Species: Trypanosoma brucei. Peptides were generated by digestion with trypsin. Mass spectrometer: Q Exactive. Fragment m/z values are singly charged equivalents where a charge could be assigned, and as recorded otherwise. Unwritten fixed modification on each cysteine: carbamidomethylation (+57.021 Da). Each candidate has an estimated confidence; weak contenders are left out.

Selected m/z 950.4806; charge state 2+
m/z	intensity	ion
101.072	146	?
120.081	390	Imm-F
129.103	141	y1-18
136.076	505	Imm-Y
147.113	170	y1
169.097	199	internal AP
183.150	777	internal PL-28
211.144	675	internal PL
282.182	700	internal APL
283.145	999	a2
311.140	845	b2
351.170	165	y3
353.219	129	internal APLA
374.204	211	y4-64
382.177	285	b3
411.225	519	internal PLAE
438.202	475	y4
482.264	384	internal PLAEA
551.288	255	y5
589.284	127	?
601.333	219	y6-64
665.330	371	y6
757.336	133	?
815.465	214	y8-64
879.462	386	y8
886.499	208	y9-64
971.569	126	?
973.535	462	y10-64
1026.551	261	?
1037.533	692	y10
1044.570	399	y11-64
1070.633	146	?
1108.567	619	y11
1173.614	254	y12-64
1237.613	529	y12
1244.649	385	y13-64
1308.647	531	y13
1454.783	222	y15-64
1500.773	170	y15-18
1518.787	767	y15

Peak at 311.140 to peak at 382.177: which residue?
Gap of 71.037 observed, consistent with residue mass 71.037 for alanine (A).

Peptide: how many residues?
It contains 18 residues.

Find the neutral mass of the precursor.
Neutral mass = 2 × (m/z − 1.00728) = 1898.947 Da.

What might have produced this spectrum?
FYAPLAEASATINISGM[Oxidation]K
Probability: 99%

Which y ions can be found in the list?
y1, y3, y4, y5, y6, y8, y10, y11, y12, y13 and y15.